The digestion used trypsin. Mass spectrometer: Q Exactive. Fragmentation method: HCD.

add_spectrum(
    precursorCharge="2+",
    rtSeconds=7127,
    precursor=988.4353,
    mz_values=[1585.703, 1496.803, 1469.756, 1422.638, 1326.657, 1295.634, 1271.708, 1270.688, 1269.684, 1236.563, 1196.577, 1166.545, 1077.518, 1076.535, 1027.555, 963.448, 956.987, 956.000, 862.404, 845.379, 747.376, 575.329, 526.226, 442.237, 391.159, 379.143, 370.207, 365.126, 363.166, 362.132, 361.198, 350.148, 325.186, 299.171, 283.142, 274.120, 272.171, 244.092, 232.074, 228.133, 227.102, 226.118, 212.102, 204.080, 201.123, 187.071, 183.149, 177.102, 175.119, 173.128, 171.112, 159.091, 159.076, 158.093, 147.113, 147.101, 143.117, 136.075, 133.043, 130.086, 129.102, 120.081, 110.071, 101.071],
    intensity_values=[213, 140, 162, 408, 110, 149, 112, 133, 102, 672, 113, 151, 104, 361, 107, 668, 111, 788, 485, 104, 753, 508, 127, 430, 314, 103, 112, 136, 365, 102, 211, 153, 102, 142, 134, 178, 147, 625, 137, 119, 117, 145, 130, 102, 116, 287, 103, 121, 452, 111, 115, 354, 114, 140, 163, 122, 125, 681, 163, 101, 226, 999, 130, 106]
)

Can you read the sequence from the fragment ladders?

The neutral mass is 1974.856 Da for the 2+ precursor at m/z 988.4353.

y ladder from the C-terminus, baseline water + proton = 19.018:
y1 175.119: +156.101 = R
y2 361.198: +186.079 = W
y4 575.329: +214.131 = perhaps L/I + T (order unknown)
y6 747.376: +172.047 = perhaps D + G (order unknown)
y7 862.404: +115.028 = maybe D
y8 963.448: +101.044 = T
y9 1076.535: +113.087 = L/I
y10 1236.563: +160.028 = C(+57.02)
y11 1422.638: +186.075 = W
y12 1585.703: +163.065 = Y
From the last y ion to the whole peptide (MH+): 390.16 = a gap of unknown composition

Here is the b series, read from the N-terminus and starting from a proton (1.007):
b? 187.071: +186.064 = perhaps W, or A + D, or E + G (order unknown)
b? 244.092: +57.021 = G
b? 391.159: +147.067 = F

These singly charged ions give only part of the sequence: [gap 186.064]GFYWC[Carbamidomethyl]LT[gap 115.028][gap 172.047][gap 214.131]WR. L is written for L/I.

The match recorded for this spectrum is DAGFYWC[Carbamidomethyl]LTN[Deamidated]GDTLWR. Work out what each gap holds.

186.064: DA, 186.064 by calculation
115.028: N[Deamidated], 115.027 by calculation
172.047: GD, 172.048 by calculation
214.131: TL, 214.132 by calculation
Peptide mass: 1974.857 Da (calculated).

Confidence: very high, 99%
Peak labels: [(175.12, "y1"), (361.20, "y2"), (575.33, "y4"), (747.38, "y6"), (862.40, "y7"), (963.45, "y8"), (1076.54, "y9"), (1236.56, "y10"), (1422.64, "y11"), (1585.70, "y12"), (187.07, "b2"), (244.09, "b3"), (391.16, "b4"), (158.09, "y1-NH3"), (845.38, "y7-NH3"), (159.08, "a2"), (363.17, "a4"), (274.12, "C[Carbamidomethyl]L internal"), (350.15, "YW internal"), (120.08, "imm(F)"), (133.04, "imm(C(cam))"), (136.08, "imm(Y)"), (159.09, "imm(W)")]